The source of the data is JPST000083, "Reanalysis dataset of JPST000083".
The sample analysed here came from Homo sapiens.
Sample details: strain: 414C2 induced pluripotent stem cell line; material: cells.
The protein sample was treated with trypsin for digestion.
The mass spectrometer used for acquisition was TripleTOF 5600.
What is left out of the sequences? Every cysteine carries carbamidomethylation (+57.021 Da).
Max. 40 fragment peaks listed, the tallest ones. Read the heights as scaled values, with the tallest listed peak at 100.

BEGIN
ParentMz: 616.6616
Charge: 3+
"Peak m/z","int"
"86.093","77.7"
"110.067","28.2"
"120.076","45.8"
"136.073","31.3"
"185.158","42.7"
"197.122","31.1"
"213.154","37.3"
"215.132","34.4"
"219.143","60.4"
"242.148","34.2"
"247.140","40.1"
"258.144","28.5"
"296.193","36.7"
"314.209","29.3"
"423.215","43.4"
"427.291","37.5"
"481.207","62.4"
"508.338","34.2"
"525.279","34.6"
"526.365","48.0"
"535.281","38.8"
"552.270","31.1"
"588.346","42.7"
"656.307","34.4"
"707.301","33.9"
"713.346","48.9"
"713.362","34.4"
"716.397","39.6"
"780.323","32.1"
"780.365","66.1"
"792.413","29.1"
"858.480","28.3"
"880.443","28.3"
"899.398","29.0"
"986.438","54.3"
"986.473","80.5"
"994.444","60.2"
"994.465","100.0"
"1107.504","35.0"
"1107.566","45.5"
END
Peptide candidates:
1. VLTLVSQIDVNNEFEK (prob. 0.90)
Chemical formula: C82H134N20O28; Calculated mass: 1846.9676 Da; Explained intensity: 20%; Protein: Nuclear pore complex protein Nup205 (NUP205, Q92621); Position in protein: 186-201; Precursor neutral mass: 1846.963 Da
Marked peaks:
780.365,y6
994.444,y8
526.365,b5
427.291,b4
296.193,b3-H2O
552.270,y4
314.209,b3
258.144,y2-H2O